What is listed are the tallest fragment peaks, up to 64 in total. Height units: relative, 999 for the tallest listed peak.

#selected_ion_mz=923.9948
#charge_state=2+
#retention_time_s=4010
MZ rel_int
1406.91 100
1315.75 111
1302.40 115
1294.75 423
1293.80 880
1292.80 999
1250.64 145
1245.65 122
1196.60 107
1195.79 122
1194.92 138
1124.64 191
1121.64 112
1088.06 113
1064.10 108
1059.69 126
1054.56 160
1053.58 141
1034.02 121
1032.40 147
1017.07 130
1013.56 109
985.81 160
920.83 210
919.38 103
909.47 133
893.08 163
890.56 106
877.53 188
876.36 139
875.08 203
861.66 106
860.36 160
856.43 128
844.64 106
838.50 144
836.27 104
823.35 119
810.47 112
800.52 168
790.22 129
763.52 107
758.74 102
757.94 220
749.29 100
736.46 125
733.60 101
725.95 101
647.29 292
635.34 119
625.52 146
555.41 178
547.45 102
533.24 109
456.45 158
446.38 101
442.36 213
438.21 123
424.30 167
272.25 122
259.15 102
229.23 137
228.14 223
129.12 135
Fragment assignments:
y5 533.24
y8 890.56
y9 1053.58
y10 1124.64
y12 1292.80
y15++ 810.47
b2 228.14
b4 442.36
b5 555.41
b4-H2O 424.30
y12 13C 1293.80
Match: VQLTLPAAYGYHASLSR
Probability correct: 99%
Other contenders: none
Modifications: none; Molecular formula: C84H131N23O24; Share of listed intensity explained: 31%; Cleavages seen: 7 of 16; Source protein: Uncharacterized protein (TGME49_276890, A0A125YIQ5); Residues: 102-118; Order not shown by the fragments: V1-Q2, L3-T4, P6-A7, G10-H12, A13-R17

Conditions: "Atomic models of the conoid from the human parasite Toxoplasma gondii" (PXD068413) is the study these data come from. Derived from Toxoplasma gondii. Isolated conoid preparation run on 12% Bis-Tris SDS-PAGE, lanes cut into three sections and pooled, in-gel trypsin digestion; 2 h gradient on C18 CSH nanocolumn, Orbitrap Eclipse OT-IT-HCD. Proteolysis: trypsin. Instrument | Orbitrap Eclipse. Fragments were measured at unit resolution, so match them within 0.5 m/z.